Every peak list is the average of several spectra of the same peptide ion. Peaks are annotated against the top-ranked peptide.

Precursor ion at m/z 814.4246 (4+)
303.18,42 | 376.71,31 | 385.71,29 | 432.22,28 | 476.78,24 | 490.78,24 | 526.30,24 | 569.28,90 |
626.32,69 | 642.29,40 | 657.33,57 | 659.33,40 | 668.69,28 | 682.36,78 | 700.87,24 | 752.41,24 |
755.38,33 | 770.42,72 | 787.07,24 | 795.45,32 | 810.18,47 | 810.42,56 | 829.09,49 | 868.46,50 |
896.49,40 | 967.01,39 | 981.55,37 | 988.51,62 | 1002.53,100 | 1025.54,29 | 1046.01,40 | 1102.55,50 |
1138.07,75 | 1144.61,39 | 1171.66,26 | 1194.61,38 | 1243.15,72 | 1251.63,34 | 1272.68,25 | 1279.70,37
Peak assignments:
303.18 → y2
432.22 → y3
569.28 → y4
682.36 → y5
795.45 → y6
896.49 → y7
1025.54 → y8
1251.63 → y10
626.32 → y10^2+
659.33 → y17^3+
1046.01 → y18^2+
1102.55 → y19^2+
1138.07 → y20^2+
1194.61 → y21^2+
1243.15 → y22^2+
829.09 → y22^3+
657.33 → b6
770.42 → b7
385.71 → b7^2+
490.78 → b9^2+
526.30 → b10^2+
1279.70 → b12
967.01 → b18^2+
1002.53 → b19^2+
668.69 → b19^3+
787.07 → b22^3+
752.41 → b7-H2O
376.71 → b7-H2O^2+
810.18 → p-NH3^4+
810.42 → p-NH3^4+ isotope
ID: RADEGKLPLALDSRPPSEAPEETLLHEQR [almost certain, 99%]
Mods: none
Chemical formula: C139H228N42O48
Theoretical neutral mass: 3253.6691 Da
Intensity explained: 80%
Bond coverage: 16 of 28
Protein's organism: Escherichia coli
Stretches of unproven order: R1-K6, S13-E18, P20-E21, Q28-R29

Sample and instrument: Organism: Escherichia coli. Fragmentation used: HCD.